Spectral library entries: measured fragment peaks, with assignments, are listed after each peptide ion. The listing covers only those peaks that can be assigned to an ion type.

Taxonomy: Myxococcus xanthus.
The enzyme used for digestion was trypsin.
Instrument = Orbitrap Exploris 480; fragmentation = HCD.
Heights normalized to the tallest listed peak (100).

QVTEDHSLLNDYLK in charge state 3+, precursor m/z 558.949
253.094 7 internal-DH
260.197 21 y(2)
312.156 14 b(3)-NH3
343.163 6 internal-LND
346.653 29 b(6)-H2O++
390.170 27 b(7)-H2O++
393.140 10 internal-NDY
423.260 23 y(3)
446.714 10 b(8)-H2O++
483.183 6 internal-TEDH
503.254 6 b(9)-H2O++
538.288 12 y(4)
542.794 5 y(9)-H2O++
551.799 20 y(9)++
552.947 89 p-H2O+++
555.243 19 b(5)-H2O
600.307 8 y(10)-H2O++
609.306 29 y(10)++
617.789 54 b(11)-H2O++
652.330 44 y(5)
664.829 16 y(11)-H2O++
665.322 16 y(11)-NH3++
673.832 22 y(11)++
699.323 6 b(12)-H2O++
715.351 17 y(12)-H2O++
724.357 100 y(12)++
765.413 45 y(6)
773.893 9 y(13)++
780.317 12 b(7)-NH3
878.497 17 y(7)
893.404 13 b(8)-NH3
965.530 38 y(8)
1217.620 4 y(10)
Estimated probability: 0.99

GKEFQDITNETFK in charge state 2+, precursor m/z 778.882
276.170 9 y(2)-H2O
294.181 45 y(2)
297.156 53 b(3)-H2O
315.166 73 b(3)
391.160 6 internal-FQD
395.229 33 y(3)
434.241 14 a(4)
444.224 6 b(4)-H2O
462.234 34 b(4)
524.274 15 y(4)
573.266 11 b(5)-NH3
590.293 17 b(5)
638.315 27 y(5)
705.320 24 b(6)
739.361 76 y(6)
750.368 13 y(12)++
769.877 31 p-H2O++
770.372 40 p-NH3++
818.404 19 b(7)
852.446 47 y(7)
919.450 10 b(8)
949.455 9 y(8)-H2O
967.472 93 y(8)
1033.498 6 b(9)
1077.520 8 y(9)-H2O
1078.507 29 y(9)-NH3
1095.531 69 y(9)
1162.538 13 b(10)
1224.579 19 y(10)-H2O
1225.567 8 y(10)-NH3
1242.601 100 y(10)
1245.577 9 b(11)-H2O
1263.588 18 b(11)
1353.642 17 y(11)-H2O
1354.620 11 y(11)-NH3
1371.643 89 y(11)
1410.655 11 b(12)
Estimated probability: 0.99